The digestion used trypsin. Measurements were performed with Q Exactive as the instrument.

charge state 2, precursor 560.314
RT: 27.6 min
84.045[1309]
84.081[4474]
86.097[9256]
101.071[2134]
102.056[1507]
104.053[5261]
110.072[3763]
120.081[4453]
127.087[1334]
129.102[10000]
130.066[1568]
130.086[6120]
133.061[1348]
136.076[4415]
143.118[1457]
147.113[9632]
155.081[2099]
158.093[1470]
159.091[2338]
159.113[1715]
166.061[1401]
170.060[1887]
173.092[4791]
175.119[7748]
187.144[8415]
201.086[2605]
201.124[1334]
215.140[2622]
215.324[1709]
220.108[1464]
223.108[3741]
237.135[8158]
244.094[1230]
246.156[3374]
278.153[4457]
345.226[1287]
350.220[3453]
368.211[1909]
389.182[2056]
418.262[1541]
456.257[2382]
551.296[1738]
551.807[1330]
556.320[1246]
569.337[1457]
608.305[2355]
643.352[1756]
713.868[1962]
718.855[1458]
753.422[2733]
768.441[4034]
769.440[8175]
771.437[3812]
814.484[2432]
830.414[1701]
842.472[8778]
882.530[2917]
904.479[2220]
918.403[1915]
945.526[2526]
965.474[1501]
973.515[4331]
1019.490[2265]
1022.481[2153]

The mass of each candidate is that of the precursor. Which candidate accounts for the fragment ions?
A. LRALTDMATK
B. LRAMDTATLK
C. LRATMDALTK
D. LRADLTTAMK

Pick D, LRADLTTAMK. Matched b and y ions per candidate: 2 for A, 2 for B, 2 for C and 7 for D.

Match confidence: near certain
Fragment matches:
K-NH3 immonium 84.081
L/I immonium 86.097
M immonium 104.053
y1-H2O+ 129.102
y1-NH3+ 130.086
y1+ 147.113
y2+ 278.153
b4+ 456.257
b5+ 569.337
b7-H2O+ 753.422
b7+ 771.437
a8+ 814.484
b8+ 842.472
b9+ 973.515